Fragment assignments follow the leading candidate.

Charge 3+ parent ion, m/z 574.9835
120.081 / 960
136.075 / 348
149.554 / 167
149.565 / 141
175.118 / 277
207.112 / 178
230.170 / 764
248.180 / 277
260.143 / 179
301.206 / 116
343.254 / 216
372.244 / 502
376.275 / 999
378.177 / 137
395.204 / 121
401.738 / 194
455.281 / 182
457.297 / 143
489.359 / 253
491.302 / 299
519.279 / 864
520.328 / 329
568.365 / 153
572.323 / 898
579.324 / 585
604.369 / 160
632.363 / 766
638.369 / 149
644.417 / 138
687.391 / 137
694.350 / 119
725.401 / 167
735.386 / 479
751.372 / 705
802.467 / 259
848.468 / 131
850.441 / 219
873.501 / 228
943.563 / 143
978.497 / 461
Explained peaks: {"175.12": "y1+ +R", "395.20": "y3+ +GY", "579.32": "y5+ +AL", "694.35": "y6+ +D", "751.37": "y7+ +G", "850.44": "y8+ +V", "978.50": "y10+ +GA", "301.21": "b1+ +[TMT6plex]-A", "372.24": "b2+ +A", "519.28": "b3+ +M[Oxidation]", "632.36": "b4+ +L", "802.47": "b6+ +LG", "873.50": "b7+ +A", "378.18": "y3-NH3+", "455.28": "b3-CH4SO+", "568.37": "b4-CH4SO+", "604.37": "a4+", "136.08": "immonium Y", "230.17": "cleaved tag"}
Hits: {"[TMT6plex]-AAM[Oxidation]LLGAVGDALGYR": 0.99}
Mods: a TMT 6/10/11-plex tag on the N-terminus and oxidation on M3
Organism: Sus scrofa
Order taken from the database: A11-L12, G13-Y14

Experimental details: Species sampled: Sus scrofa domesticus. For digestion, trypsin was used. Instrument: Orbitrap Fusion, HCD.